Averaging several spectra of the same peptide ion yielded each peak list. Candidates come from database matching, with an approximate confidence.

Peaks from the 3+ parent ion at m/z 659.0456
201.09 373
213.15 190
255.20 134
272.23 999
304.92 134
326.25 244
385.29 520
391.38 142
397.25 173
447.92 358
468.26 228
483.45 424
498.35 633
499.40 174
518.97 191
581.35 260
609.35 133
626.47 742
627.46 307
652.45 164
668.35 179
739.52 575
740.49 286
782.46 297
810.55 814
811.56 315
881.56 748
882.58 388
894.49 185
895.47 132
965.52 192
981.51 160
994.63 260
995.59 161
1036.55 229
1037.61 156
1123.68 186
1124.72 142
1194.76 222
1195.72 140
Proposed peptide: AEPDIAALAELAALQLLPR
Probability: 99%
Mods: none | Calculated mass: 1974.1150 Da | Explained intensity: 73%
Fragment ions: 201.09 = b2, 255.20 = y2-NH3, 272.23 = y2, 385.29 = y3, 391.38 = b8++, 498.35 = y4, 499.40 = y4 isotope, 609.35 = y5-NH3, 626.47 = y5, 627.46 = y5 isotope, 668.35 = b7, 739.52 = y6, 740.49 = y6 isotope, 782.46 = y15++, 810.55 = y7, 811.56 = y7 isotope, 881.56 = y8, 882.58 = y8 isotope, 981.51 = b10, 994.63 = y9, 995.59 = y9 isotope, 1123.68 = y10, 1124.72 = y10 isotope, 1194.76 = y11, 1195.72 = y11 isotope

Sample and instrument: Sample species: Escherichia coli. Fragmentation = HCD. MS2 resolution: low (0.5 m/z tolerance).